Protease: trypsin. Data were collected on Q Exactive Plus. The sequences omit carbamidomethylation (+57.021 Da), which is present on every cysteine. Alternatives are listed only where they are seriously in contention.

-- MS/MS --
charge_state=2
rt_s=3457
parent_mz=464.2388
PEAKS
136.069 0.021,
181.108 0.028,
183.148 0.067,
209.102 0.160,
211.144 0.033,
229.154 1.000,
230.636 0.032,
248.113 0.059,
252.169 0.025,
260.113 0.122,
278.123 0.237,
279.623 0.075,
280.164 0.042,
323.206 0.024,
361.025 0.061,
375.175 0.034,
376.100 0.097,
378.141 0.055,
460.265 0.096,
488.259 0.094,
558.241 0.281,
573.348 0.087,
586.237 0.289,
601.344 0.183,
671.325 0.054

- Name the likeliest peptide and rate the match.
  1. HAS(+79.97)PILPI (confidence 99%)

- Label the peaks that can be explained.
  * 181.108 = a2
* 209.102 = b2
* 211.144 = y2-H2O
* 229.154 = y2
* 278.123 = b3-H3PO4
* 375.175 = b4-H3PO4
* 376.100 = b3
* 378.141 = int(S(+79.97)PI)
* 488.259 = b5-H3PO4
* 558.241 = a5
* 586.237 = b5
* 601.344 = b6-H3PO4

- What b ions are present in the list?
  b2, b3 and b5.